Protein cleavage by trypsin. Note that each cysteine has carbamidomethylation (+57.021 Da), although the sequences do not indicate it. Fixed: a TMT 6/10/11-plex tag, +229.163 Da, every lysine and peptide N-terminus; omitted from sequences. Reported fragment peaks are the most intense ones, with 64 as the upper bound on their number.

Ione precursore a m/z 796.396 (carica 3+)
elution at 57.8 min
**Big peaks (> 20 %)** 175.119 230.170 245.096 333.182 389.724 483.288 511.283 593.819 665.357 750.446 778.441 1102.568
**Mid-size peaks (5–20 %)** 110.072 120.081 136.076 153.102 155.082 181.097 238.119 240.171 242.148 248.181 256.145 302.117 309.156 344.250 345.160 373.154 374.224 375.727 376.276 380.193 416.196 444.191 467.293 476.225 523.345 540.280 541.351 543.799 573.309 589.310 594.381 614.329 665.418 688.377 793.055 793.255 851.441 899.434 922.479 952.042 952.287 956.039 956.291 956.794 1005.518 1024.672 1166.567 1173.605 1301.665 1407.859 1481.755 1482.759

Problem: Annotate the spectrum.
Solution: 511.283 -> b3, 1102.568 -> y9-CH4SO, 333.182 -> b5++, 230.170 -> tag ion, 750.446 -> a6, 483.288 -> a3, 175.119 -> y1, 778.441 -> b6, 665.357 -> b5, 389.724 -> b6++, 1301.665 -> y12-CH4SO, 922.479 -> y7, 373.154 -> int PM(ox)GA, 374.224 -> b2, 302.117 -> int PM(ox)G, 1173.605 -> y10-CH4SO, 1166.567 -> y9, 136.076 -> immonium Y, 851.441 -> y6, 589.310 -> y4, 444.191 -> int PM(ox)GAA, 688.377 -> y5, 1005.518 -> y8-CH4SO, 540.280 -> b9++, 256.145 -> b3++, 110.072 -> immonium H, 476.225 -> y3

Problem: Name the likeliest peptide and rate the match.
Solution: SGHPGLPM(ox)GAAPM(ox)AYVLWDR 0.99

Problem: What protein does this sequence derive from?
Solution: Transketolase (Synpcc7942_0538, Q31QU9), residues 29 to 48.

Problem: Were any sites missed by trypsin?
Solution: No site was missed.

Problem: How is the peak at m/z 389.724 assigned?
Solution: The ion b6++ gives the peak at m/z 389.724; it corresponds to the first 6 residues (SGHPGL), charge 2+.

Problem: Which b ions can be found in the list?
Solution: b2, b3, b5, b6 and b9.